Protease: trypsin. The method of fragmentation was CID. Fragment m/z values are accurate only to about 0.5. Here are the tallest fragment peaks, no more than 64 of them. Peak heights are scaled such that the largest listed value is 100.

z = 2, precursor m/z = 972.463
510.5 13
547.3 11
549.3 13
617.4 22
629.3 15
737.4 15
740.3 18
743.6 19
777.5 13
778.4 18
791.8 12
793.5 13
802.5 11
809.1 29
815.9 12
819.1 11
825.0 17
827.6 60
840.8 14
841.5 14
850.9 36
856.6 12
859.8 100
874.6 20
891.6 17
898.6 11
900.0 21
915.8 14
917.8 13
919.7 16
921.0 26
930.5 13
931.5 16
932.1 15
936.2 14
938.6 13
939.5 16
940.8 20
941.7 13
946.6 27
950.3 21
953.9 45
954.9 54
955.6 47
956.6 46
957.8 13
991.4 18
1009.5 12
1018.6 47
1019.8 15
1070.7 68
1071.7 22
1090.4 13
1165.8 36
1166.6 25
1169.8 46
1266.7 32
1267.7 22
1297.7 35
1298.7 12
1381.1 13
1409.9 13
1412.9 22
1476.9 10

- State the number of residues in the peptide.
  It contains 17 residues.

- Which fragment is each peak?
  510.5	y4
809.1	y14^2
827.6	y7
856.6	b8-H2O
859.8	y15^2
874.6	b8
938.6	y8-H2O
939.5	y8-NH3
956.6	y8
957.8	y8 isotope
1070.7	y9
1071.7	y9 isotope
1169.8	y10
1297.7	y11
1298.7	y11 isotope
1412.9	y12

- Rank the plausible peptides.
  LLTGM(+15.99)DQVNESTESYIK, probability 0.99

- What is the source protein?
  Uncharacterized protein (SAMN02745229_02554, A0A1M5ZQ10, Butyrivibrio fibrisolvens), residues 59 to 75.